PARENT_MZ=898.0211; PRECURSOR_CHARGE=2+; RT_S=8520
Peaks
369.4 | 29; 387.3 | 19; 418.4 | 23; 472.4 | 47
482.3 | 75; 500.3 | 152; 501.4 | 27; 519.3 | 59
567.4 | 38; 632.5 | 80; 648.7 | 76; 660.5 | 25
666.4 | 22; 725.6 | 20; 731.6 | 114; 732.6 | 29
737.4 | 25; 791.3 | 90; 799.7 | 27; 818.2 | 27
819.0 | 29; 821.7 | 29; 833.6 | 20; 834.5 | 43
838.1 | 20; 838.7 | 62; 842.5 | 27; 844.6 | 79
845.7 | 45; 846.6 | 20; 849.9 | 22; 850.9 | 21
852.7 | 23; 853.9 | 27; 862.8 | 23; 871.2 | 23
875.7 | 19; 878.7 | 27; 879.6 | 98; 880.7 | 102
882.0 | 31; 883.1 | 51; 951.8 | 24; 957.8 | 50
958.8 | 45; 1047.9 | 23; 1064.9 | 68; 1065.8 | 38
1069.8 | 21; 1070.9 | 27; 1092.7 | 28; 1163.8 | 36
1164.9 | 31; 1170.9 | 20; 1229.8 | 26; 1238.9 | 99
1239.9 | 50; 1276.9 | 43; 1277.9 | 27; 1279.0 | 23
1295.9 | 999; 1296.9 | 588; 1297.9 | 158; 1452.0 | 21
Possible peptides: {"ITEGVPQLLIVLTAD[+57.0215]R": 0.70}
Observed mass: 1794.028 Da
Peak annotations: 418.4 [y3+]; 472.4 [a5+]; 482.3 [b5-H2O+]; 500.3 [b5+]; 519.3 [y4+]; 632.5 [y5+]; 648.7 [y11++]; 725.6 [b7+]; 731.6 [y6+]; 732.6 [y6+ isotope]; 791.3 [y14++]; 821.7 [b8-NH3+]; 838.7 [b8+]; 844.6 [y7+]; 845.7 [y7+ isotope]; 951.8 [b9+]; 957.8 [y8+]; 1047.9 [b10-NH3+]; 1064.9 [b10+]; 1065.8 [b10+ isotope]; 1070.9 [y9+]; 1163.8 [b11+]; 1164.9 [b11+ isotope]; 1276.9 [b12+]; 1295.9 [y11+]; 1296.9 [y11+ isotope]; 1452.0 [y13+]

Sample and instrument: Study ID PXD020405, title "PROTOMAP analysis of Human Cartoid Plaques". In terms of species, the sample is from Homo sapiens. Experimental condition: material: carotid atherosclerotic plaque tissue; clinical group: carotid atherosclerosis; method: SDS-PAGE in-gel tryptic digest, label-free LC-MS/MS; fraction: gel band 1. Enzymatic digestion was performed using trypsin. Fragmentation technique: CID. Fragment masses are of low resolution, good to about 0.5 m/z.